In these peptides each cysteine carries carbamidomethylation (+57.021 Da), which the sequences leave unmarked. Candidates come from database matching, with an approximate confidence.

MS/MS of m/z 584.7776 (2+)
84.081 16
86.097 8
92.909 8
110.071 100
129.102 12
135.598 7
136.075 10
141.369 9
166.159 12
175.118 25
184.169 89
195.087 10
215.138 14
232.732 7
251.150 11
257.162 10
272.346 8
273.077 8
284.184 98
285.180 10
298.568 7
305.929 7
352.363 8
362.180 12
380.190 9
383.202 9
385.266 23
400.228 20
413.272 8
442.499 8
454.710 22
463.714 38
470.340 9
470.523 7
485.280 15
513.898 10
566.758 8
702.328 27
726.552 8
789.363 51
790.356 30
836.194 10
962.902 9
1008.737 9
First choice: ELHSGNMPGAR (99%)
Mods: none
Monoisotopic mass: 1167.5455 Da
Mass error: -4.1 ppm
Explained intensity: 42%
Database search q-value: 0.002
Taxon: Nitrospira moscoviensis
Order taken from the database: E1-L2, G5-M7, P8-A10
Peak identities: 175.118 -> y_1, 400.228 -> y_4, 702.328 -> y_7, 789.363 -> y_8, 463.714 -> y_9++, 380.190 -> b_3, 383.202 -> y_4-NH3, 454.710 -> y_9-H2O++, 362.180 -> b_3-H2O, 215.138 -> a_2, 251.150 -> LH internal, 86.097 -> Imm-L/I, 110.071 -> Imm-H

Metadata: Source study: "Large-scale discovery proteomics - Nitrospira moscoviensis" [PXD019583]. Material from Nitrospira moscoviensis was analysed. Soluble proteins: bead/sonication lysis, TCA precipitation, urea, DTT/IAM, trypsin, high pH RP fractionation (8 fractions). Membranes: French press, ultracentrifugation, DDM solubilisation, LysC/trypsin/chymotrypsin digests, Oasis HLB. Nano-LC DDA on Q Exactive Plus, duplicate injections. Sample details: run type: fraction series; strain: M-1; genome: NZ_CP011801.1; material: cells; medium: NOB mineral salts medium with nitrite; setting: membrane bioreactor, steady state; extract: soluble protein fraction, high pH reversed-phase fractionated; fraction: high pH fraction 3. Digestion of the proteins employed trypsin.